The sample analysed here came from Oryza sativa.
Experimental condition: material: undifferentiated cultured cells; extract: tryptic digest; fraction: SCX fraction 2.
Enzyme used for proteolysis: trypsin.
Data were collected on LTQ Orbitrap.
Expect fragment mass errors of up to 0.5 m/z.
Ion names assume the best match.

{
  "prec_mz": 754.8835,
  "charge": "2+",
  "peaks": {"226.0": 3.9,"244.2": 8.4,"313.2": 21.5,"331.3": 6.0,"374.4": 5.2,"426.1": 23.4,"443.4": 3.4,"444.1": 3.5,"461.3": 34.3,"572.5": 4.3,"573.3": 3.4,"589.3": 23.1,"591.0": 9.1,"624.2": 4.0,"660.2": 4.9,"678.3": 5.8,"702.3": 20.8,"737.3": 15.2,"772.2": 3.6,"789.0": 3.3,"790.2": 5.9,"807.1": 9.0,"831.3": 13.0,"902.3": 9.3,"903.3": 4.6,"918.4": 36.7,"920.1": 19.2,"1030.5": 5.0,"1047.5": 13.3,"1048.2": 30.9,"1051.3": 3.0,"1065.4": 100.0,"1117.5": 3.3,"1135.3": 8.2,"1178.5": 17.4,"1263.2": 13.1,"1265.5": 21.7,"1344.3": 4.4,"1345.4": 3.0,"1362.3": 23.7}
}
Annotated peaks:
m/z 461.3: y4
m/z 589.3: y5
m/z 702.3: y6
m/z 831.3: y7
m/z 918.4: y8
m/z 1065.4: y9
m/z 1178.5: y10
m/z 1265.5: y11
m/z 244.2: b2
m/z 591.0: b5
m/z 678.3: b6
m/z 807.1: b7
m/z 920.1: b8
m/z 1048.2: b9
m/z 1135.3: b10
m/z 1263.2: b11
m/z 1362.3: b12
m/z 1047.5: y9-H2O
m/z 624.2: y11-H2O²⁺
m/z 226.0: b2-H2O
m/z 313.2: b3-H2O
m/z 426.1: b4-H2O
m/z 660.2: b6-H2O
m/z 790.2: b7-NH3
m/z 902.3: b8-H2O
m/z 1117.5: b10-H2O
Top hit: NESIFSEIQSQVK
How sure: 0.99
Lower-ranked matches: none
Elemental formula: C65H105N17O24 | Calculated mass: 1507.7518 Da | Mass error: +0.4 ppm | Explained intensity: 88% | Cleavages seen: 11 of 12 | From protein: Mitochondrial outer membrane protein porin 2 (VDAC2, Q6L5I5) | Location: 54-66 | Observed mass: 1507.752 Da | Order not fixed by the main ion series: N1-E2